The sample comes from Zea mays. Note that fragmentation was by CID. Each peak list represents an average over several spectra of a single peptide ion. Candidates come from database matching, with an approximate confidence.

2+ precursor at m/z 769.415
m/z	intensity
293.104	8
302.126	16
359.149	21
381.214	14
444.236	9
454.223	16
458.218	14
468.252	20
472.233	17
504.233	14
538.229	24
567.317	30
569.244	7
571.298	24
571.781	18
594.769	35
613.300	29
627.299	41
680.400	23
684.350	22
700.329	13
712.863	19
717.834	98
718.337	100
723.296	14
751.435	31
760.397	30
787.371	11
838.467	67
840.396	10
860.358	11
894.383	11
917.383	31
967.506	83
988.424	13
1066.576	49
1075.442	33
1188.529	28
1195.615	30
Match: IGTAEVESALVSHPK
Reliability: confident
Not ruled out: -
Modified residues: none
Formula: C67H112N18O23
Calculated monoisotopic mass: 1536.8148 Da
Explained intensity: 49%
Backbone bonds with an ion: 10 of 14
Residues the ladder does not order: T3-A4, S12-K15
Annotation:
y(9) 967.506
y(8) 838.467
y(10) 1066.576
y(7) 751.435
y(11) 1195.615
y(5) 567.317
prec-H2O 2+ 760.397
b(6) 571.298
y(6) 680.400
y(13) 2+ 684.350
internal GTAE 359.149
y(4) 468.252
y(14) 2+ 712.863
b(5) 472.233
b(5)-H2O 454.223
internal TAE 302.126
b(8) 787.371
b(9)-H2O 840.396
a(5) 444.236